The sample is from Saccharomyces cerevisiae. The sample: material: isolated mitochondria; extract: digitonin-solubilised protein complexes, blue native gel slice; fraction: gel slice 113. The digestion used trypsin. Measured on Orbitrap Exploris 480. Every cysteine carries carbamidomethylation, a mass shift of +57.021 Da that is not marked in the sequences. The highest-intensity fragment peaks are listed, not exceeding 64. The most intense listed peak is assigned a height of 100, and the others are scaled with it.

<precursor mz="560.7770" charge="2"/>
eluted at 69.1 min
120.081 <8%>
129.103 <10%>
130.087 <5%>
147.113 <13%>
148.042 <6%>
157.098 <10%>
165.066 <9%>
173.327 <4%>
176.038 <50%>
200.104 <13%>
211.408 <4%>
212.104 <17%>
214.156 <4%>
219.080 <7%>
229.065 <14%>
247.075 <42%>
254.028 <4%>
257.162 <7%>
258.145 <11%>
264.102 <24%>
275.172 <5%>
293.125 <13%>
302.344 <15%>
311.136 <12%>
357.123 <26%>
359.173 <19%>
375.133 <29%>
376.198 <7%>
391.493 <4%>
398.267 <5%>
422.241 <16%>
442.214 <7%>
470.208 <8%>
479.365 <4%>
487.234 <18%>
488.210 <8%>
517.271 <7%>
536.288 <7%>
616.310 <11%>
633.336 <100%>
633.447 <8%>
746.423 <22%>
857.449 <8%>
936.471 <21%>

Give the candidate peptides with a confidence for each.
{"[Formyl]-M[Oxidation]AQIPNFQK": "85%"}

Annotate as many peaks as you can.
147.113 (y1 +K), 275.172 (y2 +Q), 422.241 (y3 +F), 536.288 (y4 +N), 633.336 (y5 +P), 746.423 (y6 +I), 176.038 (b1 +[Formyl]-M[Oxidation]), 247.075 (b2 +A), 375.133 (b3 +Q), 129.103 (y1-H2O), 130.087 (y1-NH3), 257.162 (y2-H2O), 258.145 (y2-NH3), 616.310 (y5-NH3), 857.449 (y7-NH3), 229.065 (b2-H2O), 311.136 (b3-CH4SO), 357.123 (b3-H2O), 470.208 (b4-H2O), 148.042 (a1), 219.080 (a2), 200.104 (int. AQ), 212.104 (int. PN), 359.173 (int. PNF), 487.234 (int. PNFQ), 120.081 (imm F)

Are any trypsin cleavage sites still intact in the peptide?
The peptide contains none.

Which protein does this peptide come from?
Rotenone-insensitive NADH-ubiquinone oxidoreductase, mitochondrial (NDI1, P32340), residues 410 to 418.

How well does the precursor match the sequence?
The calculated value is m/z 560.7764, and the resulting error is +1.0 ppm.

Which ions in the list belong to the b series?
b1, b2 and b3.